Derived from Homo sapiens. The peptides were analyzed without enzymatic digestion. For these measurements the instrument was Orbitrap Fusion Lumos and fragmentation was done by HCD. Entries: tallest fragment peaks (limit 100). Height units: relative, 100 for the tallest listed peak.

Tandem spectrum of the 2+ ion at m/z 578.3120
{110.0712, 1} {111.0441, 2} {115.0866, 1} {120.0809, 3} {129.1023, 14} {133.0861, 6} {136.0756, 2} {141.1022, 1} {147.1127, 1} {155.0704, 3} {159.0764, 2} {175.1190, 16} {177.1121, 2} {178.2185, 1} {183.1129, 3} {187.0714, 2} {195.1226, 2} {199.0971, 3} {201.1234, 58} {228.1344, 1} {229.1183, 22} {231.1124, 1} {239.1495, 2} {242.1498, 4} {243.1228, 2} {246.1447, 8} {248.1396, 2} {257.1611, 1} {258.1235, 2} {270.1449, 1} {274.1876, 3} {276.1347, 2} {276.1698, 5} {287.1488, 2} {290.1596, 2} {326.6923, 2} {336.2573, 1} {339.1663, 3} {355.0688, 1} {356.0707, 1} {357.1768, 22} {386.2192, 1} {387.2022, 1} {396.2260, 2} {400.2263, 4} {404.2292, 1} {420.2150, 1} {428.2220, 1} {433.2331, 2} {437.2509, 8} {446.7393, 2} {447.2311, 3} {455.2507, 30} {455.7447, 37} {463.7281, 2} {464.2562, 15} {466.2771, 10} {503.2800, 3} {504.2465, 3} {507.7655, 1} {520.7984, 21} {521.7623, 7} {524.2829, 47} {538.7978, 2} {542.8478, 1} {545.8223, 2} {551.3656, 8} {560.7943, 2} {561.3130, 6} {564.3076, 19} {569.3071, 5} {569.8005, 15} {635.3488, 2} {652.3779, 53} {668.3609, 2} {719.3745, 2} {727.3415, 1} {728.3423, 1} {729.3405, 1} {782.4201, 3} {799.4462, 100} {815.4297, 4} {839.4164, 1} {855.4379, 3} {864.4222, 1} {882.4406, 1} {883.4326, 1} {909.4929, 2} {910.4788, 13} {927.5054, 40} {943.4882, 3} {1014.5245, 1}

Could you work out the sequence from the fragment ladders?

Precursor record: m/z 578.3120 | charge 2+ | neutral mass 1154.609 Da.

y series (read from the C-terminus; start 19.018, water plus a proton):
y1 175.1190: +156.1012 = R
y2 274.1876: +99.0686 = V
y3 437.2509: +163.0633 = Y
y4 524.2829: +87.0320 = S
y5 652.3779: +128.0950 = K
y6 799.4462: +147.0683 = F
y7 927.5054: +128.0592 = Q
MH+ minus the last y ion: 228.11 = a gap (could be D + L/I, or E + V, or M + P, in either order)

b ions: N-terminus first, starting mass one proton (1.007):
b2 229.1183: +228.1110 = a gap (could be D + L/I, or E + V, or M + P, in either order)
b3 357.1768: +128.0585 = Q
b4 504.2465: +147.0697 = F
b6 719.3745: +215.1280 = a gap (could be K + S, in either order)
b7 882.4406: +163.0661 = Y
From the final b ion to the full peptide (MH+, water subtracted): 255.17 = a gap (could be R + V, in either order)

Putting the steps together: (228.1110 Da)QFKSYVR. This is not a full sequence.

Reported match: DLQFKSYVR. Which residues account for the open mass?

228.1110 = DL (calculated 228.111)
Whole peptide: calculated 1154.608 Da, measured 1154.609.

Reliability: very strong, 99%
Assignments:
- F immonium, 120.0809
- Y immonium, 136.0756
- y1, 175.1190
- a2, 201.1234
- b2, 229.1183
- LQ internal, 242.1498
- QF-28 internal, 248.1396
- y2-17, 257.1611
- y2, 274.1876
- QF internal, 276.1347
- FK internal, 276.1698
- y5(2+), 326.6923
- b3-18, 339.1663
- b3, 357.1768
- y6(2+), 400.2263
- QFK internal, 404.2292
- y3, 437.2509
- y7-18(2+), 455.2507
- y7-17(2+), 455.7447
- y7(2+), 464.2562
- b4, 504.2465
- y8(2+), 520.7984
- y4, 524.2829
- prec-18(2+), 569.3071
- prec-17(2+), 569.8005
- y5-17, 635.3488
- y5, 652.3779
- b6, 719.3745
- y6-17, 782.4201
- y6, 799.4462
- b7-18, 864.4222
- b7, 882.4406
- y7-18, 909.4929
- y7-17, 910.4788
- y7, 927.5054